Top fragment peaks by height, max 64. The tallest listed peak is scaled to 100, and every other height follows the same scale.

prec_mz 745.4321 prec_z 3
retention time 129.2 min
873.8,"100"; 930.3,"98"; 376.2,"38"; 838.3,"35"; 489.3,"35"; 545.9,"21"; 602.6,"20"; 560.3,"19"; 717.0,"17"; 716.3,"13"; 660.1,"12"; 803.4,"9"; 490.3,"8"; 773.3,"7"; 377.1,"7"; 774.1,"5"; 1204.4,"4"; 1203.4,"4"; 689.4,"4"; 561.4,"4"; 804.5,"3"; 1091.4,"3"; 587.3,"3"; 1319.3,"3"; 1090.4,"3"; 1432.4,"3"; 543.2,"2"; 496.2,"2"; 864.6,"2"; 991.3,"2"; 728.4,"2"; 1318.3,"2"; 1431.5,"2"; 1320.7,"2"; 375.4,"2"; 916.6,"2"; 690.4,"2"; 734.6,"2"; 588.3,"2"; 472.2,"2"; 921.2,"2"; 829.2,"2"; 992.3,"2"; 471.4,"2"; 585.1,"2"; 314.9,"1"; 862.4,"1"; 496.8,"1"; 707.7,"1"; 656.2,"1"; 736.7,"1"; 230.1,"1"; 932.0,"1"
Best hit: (tmt)-PFIFQEVIDLGGEAIK(tmt)
Conf.: secure, 99%
Not ruled out: nothing close
Modified residues: a TMT 6/10/11-plex tag on the N-terminus and a TMT 6/10/11-plex tag on K16
Theoretical neutral mass: 2233.2764 Da
Mass error: -0.9 ppm
Share of listed intensity explained: 85%
Precursor neutral mass: 2233.274 Da
Interpreted peaks: 376.2: y1, 377.1: y1 iso1, 489.3: y2, 490.3: y2 iso1, 496.2: b6++, 545.9: b7++, 560.3: y3, 561.4: y3 iso1, 587.3: b3, 602.6: b8++, 660.1: b9++, 689.4: y4, 690.4: y4 iso1, 716.3: b10++ or b4-H2O, 728.4: y5-H2O, 773.3: b12++, 803.4: y6, 804.5: y6 iso1, 838.3: b13++, 862.4: b5, 873.8: b14++, 930.3: b15++, 991.3: b6, 992.3: b6 iso1

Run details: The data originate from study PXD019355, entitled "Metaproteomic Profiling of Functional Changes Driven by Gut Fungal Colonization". Species: Mus musculus. Conditions of this sample: material: jejunal tissue. The protease used was trypsin. Peptides were fragmented with CID and the spectra were recorded on Orbitrap Fusion Lumos. Expect fragment mass errors of up to 0.5 m/z.